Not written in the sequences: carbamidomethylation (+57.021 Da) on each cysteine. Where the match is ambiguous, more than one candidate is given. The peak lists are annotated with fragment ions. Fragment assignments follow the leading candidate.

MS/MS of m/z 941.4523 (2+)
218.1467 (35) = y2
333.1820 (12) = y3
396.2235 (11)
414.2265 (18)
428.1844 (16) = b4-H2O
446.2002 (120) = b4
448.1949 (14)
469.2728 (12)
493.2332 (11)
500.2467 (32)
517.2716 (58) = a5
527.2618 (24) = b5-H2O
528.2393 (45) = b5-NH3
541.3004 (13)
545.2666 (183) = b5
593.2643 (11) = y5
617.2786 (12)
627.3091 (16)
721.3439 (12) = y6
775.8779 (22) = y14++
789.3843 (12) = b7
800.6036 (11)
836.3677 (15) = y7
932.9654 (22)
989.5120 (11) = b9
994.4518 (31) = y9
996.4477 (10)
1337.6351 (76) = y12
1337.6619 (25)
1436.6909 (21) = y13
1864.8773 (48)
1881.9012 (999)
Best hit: SLMNVPFVTGDKEMDAK - secure
Mods: none
Theoretical neutral mass: 1880.9012 Da
Mass error: -5.9 ppm
Matched intensity: 36%
Backbone bonds with an ion: 11 of 16
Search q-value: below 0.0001
Residues whose order the peaks leave open: S1-M3, P6-F7, E13-M14, A16-K17

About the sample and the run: Proteins were cut into peptides with trypsin.